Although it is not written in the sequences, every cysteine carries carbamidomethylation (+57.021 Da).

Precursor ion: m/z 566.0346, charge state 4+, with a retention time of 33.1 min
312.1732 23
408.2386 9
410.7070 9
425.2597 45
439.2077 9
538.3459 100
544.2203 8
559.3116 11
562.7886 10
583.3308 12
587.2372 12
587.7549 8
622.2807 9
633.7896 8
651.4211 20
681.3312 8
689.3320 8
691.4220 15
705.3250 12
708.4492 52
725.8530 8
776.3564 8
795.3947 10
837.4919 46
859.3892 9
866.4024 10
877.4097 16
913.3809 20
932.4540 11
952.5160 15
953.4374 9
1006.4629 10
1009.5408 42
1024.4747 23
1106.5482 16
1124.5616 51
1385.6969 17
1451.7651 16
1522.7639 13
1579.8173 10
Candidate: ASCESKITFIDGDEGILLHR
Confidence: 99%
Modified residues: only the fixed ones
Calculated monoisotopic mass: 2260.1158 Da
Error: -2.9 ppm
Matched intensity: 69%
Backbone bonds with an ion: 12 of 19
Protein match: Citrate synthase (gltA, P0ABH7)
Residues: 51-70
Organism: Escherichia coli
Neutral mass: 2260.109 Da
Specificity: one end was not made by the enzyme
Peak assignments: 312.1732 -> y2, 408.2386 -> y3-NH3, 425.2597 -> y3, 439.2077 -> b8++, 538.3459 -> y4, 562.7886 -> y10++, 651.4211 -> y5, 691.4220 -> y6-NH3, 708.4492 -> y6, 776.3564 -> b7, 837.4919 -> y7, 859.3892 -> b8-H2O, 877.4097 -> b8, 952.5160 -> y8, 1006.4629 -> b9-H2O, 1009.5408 -> y9, 1024.4747 -> b9, 1106.5482 -> y10-H2O, 1124.5616 -> y10

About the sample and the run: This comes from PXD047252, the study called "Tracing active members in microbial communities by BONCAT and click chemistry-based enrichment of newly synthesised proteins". Organisms in this study: Saccharomyces cerevisiae and Escherichia coli str. K-12 substr. W3110. Experimental condition: extract: newly synthesised protein eluate (amino acid-blocked streptavidin beads). The protease here was trypsin. Data acquired on Bruker Daltonics timsTOF series.